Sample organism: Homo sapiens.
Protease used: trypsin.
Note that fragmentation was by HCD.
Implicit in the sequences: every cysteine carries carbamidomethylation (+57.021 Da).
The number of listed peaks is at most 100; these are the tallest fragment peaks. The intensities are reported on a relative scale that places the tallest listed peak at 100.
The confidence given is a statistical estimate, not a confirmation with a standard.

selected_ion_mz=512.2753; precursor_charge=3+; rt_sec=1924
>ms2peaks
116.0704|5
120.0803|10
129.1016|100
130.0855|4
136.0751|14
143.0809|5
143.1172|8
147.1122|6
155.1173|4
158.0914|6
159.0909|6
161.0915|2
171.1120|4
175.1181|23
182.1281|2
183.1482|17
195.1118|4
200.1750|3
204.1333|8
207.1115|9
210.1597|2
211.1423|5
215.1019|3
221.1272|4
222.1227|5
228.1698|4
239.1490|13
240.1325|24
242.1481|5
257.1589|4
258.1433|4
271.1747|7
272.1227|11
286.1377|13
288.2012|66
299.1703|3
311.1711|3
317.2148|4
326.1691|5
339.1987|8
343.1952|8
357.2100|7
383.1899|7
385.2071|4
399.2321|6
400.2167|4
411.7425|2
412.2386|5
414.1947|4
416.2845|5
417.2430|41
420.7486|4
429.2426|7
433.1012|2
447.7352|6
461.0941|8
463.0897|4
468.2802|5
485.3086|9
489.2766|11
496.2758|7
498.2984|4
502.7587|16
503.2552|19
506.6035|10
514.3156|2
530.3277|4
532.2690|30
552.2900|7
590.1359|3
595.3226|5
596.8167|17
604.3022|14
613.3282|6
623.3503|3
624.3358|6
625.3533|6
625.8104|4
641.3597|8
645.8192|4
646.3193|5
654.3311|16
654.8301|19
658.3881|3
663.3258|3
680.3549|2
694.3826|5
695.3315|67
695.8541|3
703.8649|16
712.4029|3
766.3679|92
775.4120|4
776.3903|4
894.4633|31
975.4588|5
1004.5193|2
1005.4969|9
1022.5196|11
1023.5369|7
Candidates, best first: {"KVDGIQKAYDELR": 0.99}
Chemical formula: C67H111N19O22
Precursor error: -7.2 ppm
Organism: Homo sapiens
Precursor neutral mass: 1533.804 Da
Order not fixed by the main ion series: none
Peak labels:
imm. Y	136.0751
int GI-CO	143.1172
y1-NH3	158.0914
int GI	171.1120
y1	175.1181
a2	200.1750
b2-H2O	210.1597
b2-NH3	211.1423
int VD	215.1019
b2	228.1698
int IQ	242.1481
int QK	257.1589
y2-NH3	271.1747
int VDG	272.1227
int DGI	286.1377
y2	288.2012
int GIQ	299.1703
b3-NH3	326.1691
b3	343.1952
b4-NH3	383.1899
int VDGI	385.2071
y3-H2O	399.2321
b4	400.2167
b8-H2O^2+	411.7425
b8-NH3^2+	412.2386
int DGIQ	414.1947
y3	417.2430
b8^2+	420.7486
y7^2+	447.7352
b5-NH3	496.2758
y8-H2O^2+	502.7587
y8-NH3^2+	503.2552
precursor-NH3^3+	506.6035
y4	532.2690
y10^2+	596.8167
b6-H2O	623.3503
b6-NH3	624.3358
b6	641.3597
y11-NH3^2+	645.8192
y11-NH3^2+ iso1	646.3193
y11^2+	654.3311
y11^2+ iso1	654.8301
y5	695.3315
y12^2+	703.8649
y6	766.3679
y7	894.4633
y8-H2O	1004.5193
y8-NH3	1005.4969
y8	1022.5196